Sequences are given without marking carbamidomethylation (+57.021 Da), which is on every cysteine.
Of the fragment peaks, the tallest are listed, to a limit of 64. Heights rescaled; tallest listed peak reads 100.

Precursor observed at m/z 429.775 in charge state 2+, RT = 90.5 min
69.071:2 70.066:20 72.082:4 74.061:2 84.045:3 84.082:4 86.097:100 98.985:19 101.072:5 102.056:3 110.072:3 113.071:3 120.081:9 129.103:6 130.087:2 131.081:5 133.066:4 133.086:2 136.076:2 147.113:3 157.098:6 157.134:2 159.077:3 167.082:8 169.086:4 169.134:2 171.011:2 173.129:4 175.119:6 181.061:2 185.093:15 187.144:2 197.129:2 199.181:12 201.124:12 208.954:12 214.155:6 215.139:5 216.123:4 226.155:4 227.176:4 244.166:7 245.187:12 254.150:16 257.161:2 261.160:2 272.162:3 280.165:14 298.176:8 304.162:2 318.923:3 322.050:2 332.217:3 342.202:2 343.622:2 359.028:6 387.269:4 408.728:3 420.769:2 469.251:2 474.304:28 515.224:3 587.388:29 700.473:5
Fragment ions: 86.10: immonium L/I | 587.39: y5 | 474.30: y4 | 254.15: b3-H2O | 199.18: int(IL-CO) | 201.12: int(LS) | 244.17: a3 | 175.12: y1 | 215.14: int(TI) | 700.47: y6 | 131.08: a2 | 72.08: immonium V | 387.27: y3 | 173.13: int(LS-CO) | 227.18: int(IL) | 159.08: b2 | 272.16: b3 | 74.06: immonium T | 257.16: y2-NH3 | 197.13: int(TI-H2O) | 420.77: precursor-H2O^2+ | 187.14: int(TI-CO)
First choice: GTILSLVR
How sure: 98%
Not ruled out: none found
Bond coverage: 5 of 7
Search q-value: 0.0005
Precursor neutral mass: 857.535 Da
Stretches of unproven order: G1-T2, L6-V7

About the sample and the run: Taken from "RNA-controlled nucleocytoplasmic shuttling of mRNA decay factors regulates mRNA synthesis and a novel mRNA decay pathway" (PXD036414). Sample origin: Saccharomyces cerevisiae. FLAG-tagged Xrn1 interactome affinity purified from yeast, separated by SDS-PAGE, in-gel trypsin digestion, LC-MS/MS on Q Exactive. The sample: treatment: anti-FLAG pull-down (bait Xrn1-FLAG); extract: SDS-PAGE in-gel tryptic digest. Digestion of the proteins employed trypsin. Instrument and fragmentation method: Q Exactive, HCD.